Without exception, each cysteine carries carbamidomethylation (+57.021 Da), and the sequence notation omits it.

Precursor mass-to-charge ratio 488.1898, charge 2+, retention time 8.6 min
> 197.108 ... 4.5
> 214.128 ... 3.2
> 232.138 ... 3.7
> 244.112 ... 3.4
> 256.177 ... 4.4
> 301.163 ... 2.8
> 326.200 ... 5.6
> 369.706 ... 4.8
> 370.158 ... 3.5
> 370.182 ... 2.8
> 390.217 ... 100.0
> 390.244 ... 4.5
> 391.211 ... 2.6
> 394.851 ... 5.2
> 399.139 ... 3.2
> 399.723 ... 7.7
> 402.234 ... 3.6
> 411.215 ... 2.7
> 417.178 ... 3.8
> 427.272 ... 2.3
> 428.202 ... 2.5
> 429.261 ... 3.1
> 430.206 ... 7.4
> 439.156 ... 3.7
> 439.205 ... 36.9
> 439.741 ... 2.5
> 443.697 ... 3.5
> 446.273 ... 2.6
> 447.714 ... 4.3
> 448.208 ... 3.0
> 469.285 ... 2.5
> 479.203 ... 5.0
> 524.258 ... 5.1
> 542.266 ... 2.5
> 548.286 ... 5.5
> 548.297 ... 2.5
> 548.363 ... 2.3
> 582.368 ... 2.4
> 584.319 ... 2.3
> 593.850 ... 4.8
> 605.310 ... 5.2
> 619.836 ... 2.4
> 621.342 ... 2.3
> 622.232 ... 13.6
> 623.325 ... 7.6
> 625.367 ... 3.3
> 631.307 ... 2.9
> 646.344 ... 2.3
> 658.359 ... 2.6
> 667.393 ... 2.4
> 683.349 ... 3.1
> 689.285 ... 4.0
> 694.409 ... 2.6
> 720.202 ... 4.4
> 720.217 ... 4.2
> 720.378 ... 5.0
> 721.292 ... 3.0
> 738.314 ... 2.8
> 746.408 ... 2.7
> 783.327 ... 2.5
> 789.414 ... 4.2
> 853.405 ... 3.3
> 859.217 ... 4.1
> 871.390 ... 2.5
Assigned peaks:
232.138 → y2 +GR
399.139 → y3 +S(+79.97)
720.217 → y6 +PGS(+79.97)
256.177 → b2 +RV
214.128 → y2-18
301.163 → y3-98
622.232 → y6-98
721.292 → y7-98
439.205 → precursor-98^2
Proposed peptides:
* RVPGS(+79.97)S(+79.97)GR, 98%
Modifications: phosphorylation on S5 and phosphorylation on S6 | Calculated monoisotopic mass: 974.3736 Da | Error: -8.8 ppm | Share of listed intensity explained: 20% | Bonds covered: 3 of 7 | Protein match: Serine/threonine-protein kinase OSR1 (OXSR1, O95747) | Location: 320-327 | Taxon: Homo sapiens | Observed mass: 974.365 Da

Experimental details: Sample: Homo sapiens. The protease here was trypsin. The data come from autoflex.